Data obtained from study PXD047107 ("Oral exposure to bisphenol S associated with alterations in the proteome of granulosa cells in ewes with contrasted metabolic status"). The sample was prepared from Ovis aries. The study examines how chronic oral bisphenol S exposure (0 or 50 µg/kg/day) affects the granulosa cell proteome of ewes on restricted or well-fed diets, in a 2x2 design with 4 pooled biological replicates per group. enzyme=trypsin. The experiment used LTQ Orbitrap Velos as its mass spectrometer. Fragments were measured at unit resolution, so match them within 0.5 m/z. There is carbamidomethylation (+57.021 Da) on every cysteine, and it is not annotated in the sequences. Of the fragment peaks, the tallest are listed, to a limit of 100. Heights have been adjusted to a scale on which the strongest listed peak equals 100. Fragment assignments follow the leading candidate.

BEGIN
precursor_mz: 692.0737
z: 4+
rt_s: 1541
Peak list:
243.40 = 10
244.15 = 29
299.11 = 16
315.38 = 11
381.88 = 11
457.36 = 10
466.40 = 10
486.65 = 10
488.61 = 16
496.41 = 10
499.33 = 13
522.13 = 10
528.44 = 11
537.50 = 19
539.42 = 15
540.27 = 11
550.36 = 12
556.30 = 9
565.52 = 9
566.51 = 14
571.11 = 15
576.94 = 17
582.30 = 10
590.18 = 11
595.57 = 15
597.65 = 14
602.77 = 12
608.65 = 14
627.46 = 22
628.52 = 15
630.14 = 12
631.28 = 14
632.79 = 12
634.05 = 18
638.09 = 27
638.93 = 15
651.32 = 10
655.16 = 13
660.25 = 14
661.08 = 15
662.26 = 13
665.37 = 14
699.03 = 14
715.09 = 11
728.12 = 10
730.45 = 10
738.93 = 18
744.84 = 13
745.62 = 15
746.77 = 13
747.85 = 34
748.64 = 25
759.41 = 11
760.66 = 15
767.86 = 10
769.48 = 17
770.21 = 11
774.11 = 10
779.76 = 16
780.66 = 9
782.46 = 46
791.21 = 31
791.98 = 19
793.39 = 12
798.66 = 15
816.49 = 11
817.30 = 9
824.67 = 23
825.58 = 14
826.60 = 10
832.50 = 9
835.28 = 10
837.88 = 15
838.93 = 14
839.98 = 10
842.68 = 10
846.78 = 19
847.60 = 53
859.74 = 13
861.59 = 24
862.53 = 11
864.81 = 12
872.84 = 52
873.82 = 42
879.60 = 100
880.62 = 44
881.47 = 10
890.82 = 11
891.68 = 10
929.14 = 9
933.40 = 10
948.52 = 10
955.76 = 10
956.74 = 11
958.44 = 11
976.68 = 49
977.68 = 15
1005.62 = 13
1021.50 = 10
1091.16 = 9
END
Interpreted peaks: no assignments
Likeliest peptide: none found
Precursor neutral mass: 2764.266 Da